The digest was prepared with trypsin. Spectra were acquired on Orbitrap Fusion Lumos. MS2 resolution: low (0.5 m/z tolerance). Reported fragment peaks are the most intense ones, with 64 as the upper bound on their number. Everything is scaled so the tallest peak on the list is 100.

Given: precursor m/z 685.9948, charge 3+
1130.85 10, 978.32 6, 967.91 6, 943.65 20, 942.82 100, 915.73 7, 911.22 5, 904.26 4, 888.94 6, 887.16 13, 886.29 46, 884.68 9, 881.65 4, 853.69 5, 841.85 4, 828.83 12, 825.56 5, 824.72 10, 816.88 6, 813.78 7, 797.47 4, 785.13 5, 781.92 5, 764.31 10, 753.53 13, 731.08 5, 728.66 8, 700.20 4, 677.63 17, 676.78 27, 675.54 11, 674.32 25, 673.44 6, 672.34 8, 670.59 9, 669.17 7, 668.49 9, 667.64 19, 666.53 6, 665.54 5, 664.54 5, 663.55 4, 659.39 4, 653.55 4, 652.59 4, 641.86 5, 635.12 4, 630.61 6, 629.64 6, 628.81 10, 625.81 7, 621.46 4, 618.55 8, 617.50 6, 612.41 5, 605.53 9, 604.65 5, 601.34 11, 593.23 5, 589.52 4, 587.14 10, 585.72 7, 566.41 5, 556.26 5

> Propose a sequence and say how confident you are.
TALDEAGYHDVSIMAYTAK - 98%

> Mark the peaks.
- b11++, 587.14
- b6+, 601.34
- y17+++, 628.81
- y14++, 764.31
- y7+, 797.47
- y15++, 828.83
- y8+, 884.68
- y16++, 886.29
- y17++, 942.82

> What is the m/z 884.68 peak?
Ion: y8+. m/z: 884.68. Corresponds to the last 8 residues (SIMAYTAK), charge 1+.

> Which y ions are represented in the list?
y7, y8, y14, y15, y16 and y17.

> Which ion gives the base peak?
The peak at m/z 942.82 comes from y17++, that is, the last 17 residues (LDEAGYHDVSIMAYTAK), charge 2+.

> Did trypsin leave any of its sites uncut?
No site was missed.